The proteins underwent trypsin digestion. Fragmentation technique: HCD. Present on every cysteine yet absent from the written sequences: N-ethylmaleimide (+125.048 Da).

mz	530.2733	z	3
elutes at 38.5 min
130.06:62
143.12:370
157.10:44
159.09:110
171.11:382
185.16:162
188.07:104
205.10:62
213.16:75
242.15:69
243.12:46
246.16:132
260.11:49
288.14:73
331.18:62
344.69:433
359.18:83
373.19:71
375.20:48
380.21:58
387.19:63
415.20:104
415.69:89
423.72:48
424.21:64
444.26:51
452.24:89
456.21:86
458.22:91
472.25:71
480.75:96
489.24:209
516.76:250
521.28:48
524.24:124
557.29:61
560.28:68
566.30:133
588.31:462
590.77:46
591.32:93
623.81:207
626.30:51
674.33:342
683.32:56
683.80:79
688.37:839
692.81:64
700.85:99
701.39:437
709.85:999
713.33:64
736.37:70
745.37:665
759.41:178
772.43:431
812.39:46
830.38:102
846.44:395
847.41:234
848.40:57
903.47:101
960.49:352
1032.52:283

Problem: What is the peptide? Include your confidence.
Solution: VAATDVWSAPGSSGRK
Confidence in the match: 0.99
Other candidates: -

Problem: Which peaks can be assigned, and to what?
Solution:
591.32 y6
688.37 y7
344.69 y7++
759.41 y8
380.21 y8++
846.44 y9
423.72 y9++
1032.52 y10
516.76 y10++
566.30 y11++
623.81 y12++
674.33 y13++
709.85 y14++
745.37 y15++
171.11 b2
242.15 b3
458.22 b5
557.29 b6
700.85 y14-H2O++
736.37 y15-H2O++
812.39 b8-H2O
143.12 a2
373.19 int. VWS
387.19 int. ATDV
159.09 imm W

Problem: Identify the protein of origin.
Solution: Cysteine-rich PDZ-binding protein (FGENESH: predicted gene_6.55, A0A061BJB9, Rhodotorula toruloides), residues 15 to 30.

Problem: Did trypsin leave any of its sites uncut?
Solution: 1 found, after R15.

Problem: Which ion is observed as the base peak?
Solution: The annotation at m/z 709.85 is y14++, which stands for the last 14 residues (ATDVWSAPGSSGRK), charge 2+.